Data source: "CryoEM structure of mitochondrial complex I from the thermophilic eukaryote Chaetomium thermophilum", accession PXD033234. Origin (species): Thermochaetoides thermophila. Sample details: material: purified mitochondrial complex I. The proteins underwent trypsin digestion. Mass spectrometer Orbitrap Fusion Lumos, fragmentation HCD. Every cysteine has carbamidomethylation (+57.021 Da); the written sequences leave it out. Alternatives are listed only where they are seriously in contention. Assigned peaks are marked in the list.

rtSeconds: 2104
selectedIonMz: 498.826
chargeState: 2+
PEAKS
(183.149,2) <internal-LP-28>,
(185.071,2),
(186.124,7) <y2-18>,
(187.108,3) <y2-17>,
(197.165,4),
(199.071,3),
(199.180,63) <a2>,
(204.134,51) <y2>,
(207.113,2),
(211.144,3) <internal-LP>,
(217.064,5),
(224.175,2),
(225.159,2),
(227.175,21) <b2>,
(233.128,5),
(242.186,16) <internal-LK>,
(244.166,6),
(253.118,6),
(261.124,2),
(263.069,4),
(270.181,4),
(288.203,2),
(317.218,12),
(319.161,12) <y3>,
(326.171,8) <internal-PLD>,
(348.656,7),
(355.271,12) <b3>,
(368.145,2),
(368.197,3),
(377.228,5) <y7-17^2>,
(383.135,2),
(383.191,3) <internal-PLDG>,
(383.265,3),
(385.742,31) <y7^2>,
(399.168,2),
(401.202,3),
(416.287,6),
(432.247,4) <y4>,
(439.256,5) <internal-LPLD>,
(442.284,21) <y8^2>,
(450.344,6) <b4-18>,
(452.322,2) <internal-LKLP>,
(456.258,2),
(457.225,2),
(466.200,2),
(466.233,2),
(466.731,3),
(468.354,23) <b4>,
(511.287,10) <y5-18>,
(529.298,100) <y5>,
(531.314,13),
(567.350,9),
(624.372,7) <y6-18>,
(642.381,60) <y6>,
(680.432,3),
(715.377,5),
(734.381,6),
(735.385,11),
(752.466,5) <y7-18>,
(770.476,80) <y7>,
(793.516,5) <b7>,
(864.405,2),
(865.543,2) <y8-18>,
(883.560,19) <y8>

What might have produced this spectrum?
ILKLPLDGK (0.99)